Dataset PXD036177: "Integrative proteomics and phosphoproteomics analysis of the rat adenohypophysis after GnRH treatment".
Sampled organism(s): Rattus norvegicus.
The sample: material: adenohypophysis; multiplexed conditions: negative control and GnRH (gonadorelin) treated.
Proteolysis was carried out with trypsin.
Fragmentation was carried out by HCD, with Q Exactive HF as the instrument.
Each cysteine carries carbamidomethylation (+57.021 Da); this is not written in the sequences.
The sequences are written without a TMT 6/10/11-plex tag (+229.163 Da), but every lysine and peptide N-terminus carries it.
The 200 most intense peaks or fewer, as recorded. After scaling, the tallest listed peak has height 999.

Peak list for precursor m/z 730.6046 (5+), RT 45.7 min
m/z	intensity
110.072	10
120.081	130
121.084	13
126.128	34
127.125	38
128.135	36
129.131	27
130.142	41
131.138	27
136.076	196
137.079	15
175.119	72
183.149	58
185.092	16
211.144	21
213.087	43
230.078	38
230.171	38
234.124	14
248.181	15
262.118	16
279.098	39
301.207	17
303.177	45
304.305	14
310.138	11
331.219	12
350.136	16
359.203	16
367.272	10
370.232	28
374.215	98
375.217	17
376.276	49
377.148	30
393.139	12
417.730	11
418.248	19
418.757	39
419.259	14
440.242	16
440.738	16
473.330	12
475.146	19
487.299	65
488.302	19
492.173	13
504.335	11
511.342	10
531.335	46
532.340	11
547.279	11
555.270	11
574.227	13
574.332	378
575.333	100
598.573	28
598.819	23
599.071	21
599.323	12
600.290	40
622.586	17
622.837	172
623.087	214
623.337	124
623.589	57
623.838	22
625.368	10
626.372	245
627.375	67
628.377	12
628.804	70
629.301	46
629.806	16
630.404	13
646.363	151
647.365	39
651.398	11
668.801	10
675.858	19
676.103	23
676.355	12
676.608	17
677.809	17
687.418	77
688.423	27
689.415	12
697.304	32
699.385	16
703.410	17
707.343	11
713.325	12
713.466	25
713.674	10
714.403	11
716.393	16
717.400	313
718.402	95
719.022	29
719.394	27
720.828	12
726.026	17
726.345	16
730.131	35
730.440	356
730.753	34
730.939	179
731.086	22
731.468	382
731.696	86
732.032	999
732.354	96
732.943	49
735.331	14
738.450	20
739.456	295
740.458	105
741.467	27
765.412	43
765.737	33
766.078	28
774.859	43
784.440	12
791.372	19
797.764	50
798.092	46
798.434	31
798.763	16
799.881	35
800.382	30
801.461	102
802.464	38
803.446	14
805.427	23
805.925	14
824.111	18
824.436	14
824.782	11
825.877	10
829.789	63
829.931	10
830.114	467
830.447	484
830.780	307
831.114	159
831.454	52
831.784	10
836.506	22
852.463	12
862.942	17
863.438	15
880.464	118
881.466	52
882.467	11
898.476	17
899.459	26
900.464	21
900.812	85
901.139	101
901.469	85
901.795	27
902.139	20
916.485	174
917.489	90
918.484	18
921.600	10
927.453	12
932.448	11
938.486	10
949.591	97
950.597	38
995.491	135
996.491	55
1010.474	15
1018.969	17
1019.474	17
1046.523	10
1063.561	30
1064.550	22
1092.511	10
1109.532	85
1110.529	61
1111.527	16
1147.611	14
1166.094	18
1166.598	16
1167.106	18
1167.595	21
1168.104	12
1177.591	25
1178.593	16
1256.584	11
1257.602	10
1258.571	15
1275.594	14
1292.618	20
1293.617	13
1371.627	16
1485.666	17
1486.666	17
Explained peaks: 376.276: y1, 367.272: y2++, 805.427: y9++, 862.942: y10++, 1147.611: y13++, 765.412: y13+++, 797.764: y14+++, 830.114: y15+++, 900.812: y17+++, 301.207: b1, 511.342: b3, 626.372: b4, 739.456: b5, 836.506: b6, 949.591: b7, 921.600: a7, 310.138: int(PDP), 230.171: intact tag, 126.128: reporter ion, 127.125: reporter ion, 128.135: reporter ion, 129.131: reporter ion, 130.142: reporter ion, 131.138: reporter ion, 627.375: b4 13C, 628.377: b4 13C2, 740.458: b5 13C, 741.467: b5 13C2, 798.092: y14+++ 13C, 798.434: y14+++ 13C2, 798.763: y14+++ 13C3, 805.925: y9++ 13C, 830.447: y15+++ 13C, 830.780: y15+++ 13C2, 831.114: y15+++ 13C3, 863.438: y10++ 13C, 901.139: y17+++ 13C, 901.469: y17+++ 13C2, 950.597: b7 13C
Best candidate: APLDIPIPDPPPKDDEMETEQEKK
Est. probability: 0.90
Modifications: only the fixed ones | Chemical formula: C151[13C]16H270N32[15N]4O51S | Error: +2.4 ppm | Share of listed intensity explained: 29% | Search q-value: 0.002